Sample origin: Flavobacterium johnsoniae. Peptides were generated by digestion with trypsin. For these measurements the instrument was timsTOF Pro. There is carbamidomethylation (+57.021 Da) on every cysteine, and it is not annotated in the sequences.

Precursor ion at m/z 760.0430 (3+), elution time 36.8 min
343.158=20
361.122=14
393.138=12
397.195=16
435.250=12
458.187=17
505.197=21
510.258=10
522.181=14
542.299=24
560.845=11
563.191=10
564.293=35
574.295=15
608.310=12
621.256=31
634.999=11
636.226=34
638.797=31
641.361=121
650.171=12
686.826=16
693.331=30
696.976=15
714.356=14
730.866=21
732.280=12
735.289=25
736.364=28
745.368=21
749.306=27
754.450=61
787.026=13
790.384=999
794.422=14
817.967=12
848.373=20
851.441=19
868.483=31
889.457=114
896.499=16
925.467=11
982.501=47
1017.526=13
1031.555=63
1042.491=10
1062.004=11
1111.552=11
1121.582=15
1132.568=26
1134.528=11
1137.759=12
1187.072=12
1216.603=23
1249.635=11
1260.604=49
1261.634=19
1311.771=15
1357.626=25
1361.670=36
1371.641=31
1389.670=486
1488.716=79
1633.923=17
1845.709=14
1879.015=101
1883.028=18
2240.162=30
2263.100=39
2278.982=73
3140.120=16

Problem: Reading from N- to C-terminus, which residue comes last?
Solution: It is arginine (R).

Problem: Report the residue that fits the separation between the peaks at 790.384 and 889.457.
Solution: Peak-to-peak difference 99.073; matches valine (V), residue mass 99.068.

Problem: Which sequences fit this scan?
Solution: NADKLVINYDNEVPEFNQR, firm

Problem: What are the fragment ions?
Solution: {"458.187": "int. DNEV", "522.181": "int. YDNE", "542.299": "b5", "564.293": "y4", "641.361": "b6", "686.826": "b12-NH3²⁺", "693.331": "y5", "736.364": "b13-NH3²⁺", "754.450": "b7", "790.384": "y6", "868.483": "b8", "889.457": "y7", "925.467": "y15²⁺", "1031.555": "b9", "1260.604": "b11", "1361.670": "a12", "1371.641": "b12-H2O", "1389.670": "b12", "1488.716": "b13"}

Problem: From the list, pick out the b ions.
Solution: b5, b6, b7, b8, b9, b11, b12 and b13.

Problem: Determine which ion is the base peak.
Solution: The ion y6 gives the peak at m/z 790.384; it corresponds to the last 6 residues (PEFNQR), charge 1+.

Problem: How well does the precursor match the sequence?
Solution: By calculation the m/z is 760.0415, which means an error of +2.0 ppm.